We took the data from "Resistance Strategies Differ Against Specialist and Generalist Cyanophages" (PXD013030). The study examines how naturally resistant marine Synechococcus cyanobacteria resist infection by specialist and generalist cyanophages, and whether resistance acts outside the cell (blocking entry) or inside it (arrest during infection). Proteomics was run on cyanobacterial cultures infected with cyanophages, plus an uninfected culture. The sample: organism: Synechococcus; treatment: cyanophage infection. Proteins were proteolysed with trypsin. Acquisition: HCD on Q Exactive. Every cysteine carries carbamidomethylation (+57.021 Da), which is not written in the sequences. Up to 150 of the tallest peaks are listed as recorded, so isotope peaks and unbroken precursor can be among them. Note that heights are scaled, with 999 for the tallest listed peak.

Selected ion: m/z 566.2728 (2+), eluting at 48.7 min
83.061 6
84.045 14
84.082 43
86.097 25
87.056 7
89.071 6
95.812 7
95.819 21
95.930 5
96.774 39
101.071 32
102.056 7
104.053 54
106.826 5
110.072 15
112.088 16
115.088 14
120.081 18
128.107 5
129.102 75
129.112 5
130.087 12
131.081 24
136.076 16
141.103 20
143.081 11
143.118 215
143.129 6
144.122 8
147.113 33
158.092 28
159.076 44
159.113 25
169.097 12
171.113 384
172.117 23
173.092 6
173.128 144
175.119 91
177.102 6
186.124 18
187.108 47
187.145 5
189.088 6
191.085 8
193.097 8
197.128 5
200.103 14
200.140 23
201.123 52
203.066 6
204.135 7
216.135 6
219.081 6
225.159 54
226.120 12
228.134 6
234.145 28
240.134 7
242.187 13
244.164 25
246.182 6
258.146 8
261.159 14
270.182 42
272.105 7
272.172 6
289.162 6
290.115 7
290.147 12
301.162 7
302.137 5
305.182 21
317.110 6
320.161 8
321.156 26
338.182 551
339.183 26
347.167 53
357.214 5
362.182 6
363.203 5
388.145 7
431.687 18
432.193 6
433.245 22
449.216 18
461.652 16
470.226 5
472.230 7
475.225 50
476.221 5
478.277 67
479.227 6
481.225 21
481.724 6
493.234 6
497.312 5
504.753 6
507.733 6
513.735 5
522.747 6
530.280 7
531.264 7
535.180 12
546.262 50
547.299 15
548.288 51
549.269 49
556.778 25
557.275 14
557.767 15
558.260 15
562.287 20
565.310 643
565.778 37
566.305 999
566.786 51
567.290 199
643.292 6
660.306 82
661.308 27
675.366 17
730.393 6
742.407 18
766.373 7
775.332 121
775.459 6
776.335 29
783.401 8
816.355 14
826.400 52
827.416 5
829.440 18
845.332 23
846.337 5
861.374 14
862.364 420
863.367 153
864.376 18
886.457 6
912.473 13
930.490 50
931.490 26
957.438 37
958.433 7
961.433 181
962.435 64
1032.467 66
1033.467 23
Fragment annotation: {"862.364": "y8", "171.113": "b2", "143.118": "a2", "961.433": "y9", "863.367": "y8 13C", "775.332": "y7", "175.119": "y1", "660.306": "y6", "1032.467": "y10", "962.435": "y9 13C", "347.167": "y3", "546.262": "y5", "475.225": "y4", "187.108": "internal VS", "270.182": "b3", "101.071": "imm Q", "776.335": "y7 13C", "158.092": "y1-NH3", "661.308": "y6 13C", "159.113": "internal VS-CO", "1033.467": "y10 13C", "845.332": "y8-NH3", "172.117": "b2 13C", "481.225": "y9^2+", "864.376": "y8 13C2", "431.687": "y8^2+", "112.088": "imm R-NH3", "84.045": "imm Q-NH3", "200.103": "internal AQ", "242.187": "a3", "290.147": "y2", "169.097": "internal VS-H2O", "258.146": "internal AVS", "144.122": "a2 13C", "240.134": "internal AVS-H2O", "388.145": "internal SDNA", "87.056": "imm N", "507.733": "y10-H2O^2+", "317.110": "internal SDN", "203.066": "internal SD", "481.724": "y9^2+ 13C", "432.193": "y8^2+ 13C", "129.112": "imm R", "357.214": "b4", "846.337": "y8-NH3 13C"}
Best hit: VAVSDNAQGS[Formyl]R
Estimated probability: 0.90
Modified residues: formylation on S10
Chemical formula: C44H74N16O19
Calculated mass: 1130.5316 Da
Share of listed intensity explained: 36%
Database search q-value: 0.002
Measured neutral mass: 1130.531 Da